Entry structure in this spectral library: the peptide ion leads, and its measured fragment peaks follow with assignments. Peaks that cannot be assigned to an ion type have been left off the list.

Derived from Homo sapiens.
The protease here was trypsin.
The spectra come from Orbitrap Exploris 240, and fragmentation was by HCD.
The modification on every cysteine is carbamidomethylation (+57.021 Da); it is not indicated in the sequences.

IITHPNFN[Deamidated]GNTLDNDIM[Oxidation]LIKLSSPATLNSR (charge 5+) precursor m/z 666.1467
120.081 16 imm(F)
169.098 15 PA internal
199.180 53 a2
227.175 22 b2
262.151 30 y2
345.103 16 DND internal
370.706 26 y7-H2O²⁺
376.195 53 y3
379.711 56 y7²⁺
465.286 17 b4
489.279 48 y4
555.271 15 b10²⁺
590.325 100 y5
596.790 26 b11-H2O²⁺
597.292 28 b11-NH3²⁺
605.797 49 b11²⁺
661.364 29 y6
740.404 17 y7-H2O
758.414 55 y7
773.935 40 y14²⁺
823.451 18 b7
825.375 16 b15-H2O²⁺
834.385 20 b15²⁺
845.452 23 y8
914.462 17 y9-H2O
995.492 22 b9
1002.523 24 y18²⁺
1109.539 18 b10
1210.575 20 b11
Estimated confidence: strong, 90%